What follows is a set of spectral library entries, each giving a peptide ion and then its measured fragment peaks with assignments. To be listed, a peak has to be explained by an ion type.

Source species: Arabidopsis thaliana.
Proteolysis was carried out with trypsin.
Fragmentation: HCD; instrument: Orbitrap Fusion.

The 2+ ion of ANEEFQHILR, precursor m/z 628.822
169.060=1654 = b2-NH3
175.119=3632 = y1
186.087=5917 = b2
288.204=3100 = y2
298.105=1847 = b3-NH3
315.131=2329 = b3
401.288=5180 = y3
471.764=2193 = y7^2
527.278=1952 = y8-H2O^2
536.287=2519 = y8^2
538.345=6928 = y4
593.307=1747 = y9^2
620.318=1983 = precursor-NH3^2
666.404=6244 = y5
813.476=9999 = y6
942.516=6171 = y7
1071.556=6977 = y8
Estimated confidence: 99%